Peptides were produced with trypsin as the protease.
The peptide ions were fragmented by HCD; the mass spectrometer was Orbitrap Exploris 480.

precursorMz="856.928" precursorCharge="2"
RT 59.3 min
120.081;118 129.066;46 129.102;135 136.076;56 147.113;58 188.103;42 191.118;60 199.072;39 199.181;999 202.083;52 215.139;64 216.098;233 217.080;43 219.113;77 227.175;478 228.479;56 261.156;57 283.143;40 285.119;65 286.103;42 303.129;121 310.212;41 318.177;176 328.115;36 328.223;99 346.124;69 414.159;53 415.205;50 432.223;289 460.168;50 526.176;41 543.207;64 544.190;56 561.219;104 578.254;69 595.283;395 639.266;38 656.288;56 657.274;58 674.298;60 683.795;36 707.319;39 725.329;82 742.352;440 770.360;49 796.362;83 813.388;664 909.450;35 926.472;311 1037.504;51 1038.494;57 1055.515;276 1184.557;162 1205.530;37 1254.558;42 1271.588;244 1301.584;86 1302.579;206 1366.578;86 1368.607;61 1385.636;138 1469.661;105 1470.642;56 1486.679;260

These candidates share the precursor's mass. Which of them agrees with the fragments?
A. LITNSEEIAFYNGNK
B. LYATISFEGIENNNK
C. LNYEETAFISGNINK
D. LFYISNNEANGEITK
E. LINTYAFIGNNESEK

A, which is LITNSEEIAFYNGNK. Ion matches (b and y): 15 for A, 2 for B, 2 for C, 2 for D and 5 for E.

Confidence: 0.99
Annotation: {"199.181": "a2", "813.388": "y7", "227.175": "b2", "742.352": "y6", "595.283": "y5", "926.472": "y8", "432.223": "y4", "1055.515": "y9", "1486.679": "y13", "1271.588": "y11", "216.098": "internal-TN", "318.177": "y3", "1184.557": "y10", "1385.636": "y12", "129.102": "y1-H2O", "303.129": "internal-TNS", "120.081": "imm(F)", "1469.661": "y13-NH3", "328.223": "b3", "796.362": "y7-NH3", "725.329": "y6-NH3", "219.113": "internal-AF", "346.124": "internal-SEE", "578.254": "y5-NH3", "285.119": "internal-TNS-H2O", "215.139": "internal-IT", "1368.607": "y12-NH3", "191.118": "internal-AF-CO", "147.113": "y1", "261.156": "y2", "1038.494": "y9-NH3", "136.076": "imm(Y)", "202.083": "internal-NS", "1037.504": "y9-H2O", "460.168": "internal-NSEE", "770.360": "b7-NH3", "217.080": "internal-SE", "188.103": "internal-TN-CO", "1254.558": "y11-NH3", "310.212": "b3-H2O", "199.072": "internal-SE-H2O", "328.115": "internal-SEE-H2O", "909.450": "y8-NH3"}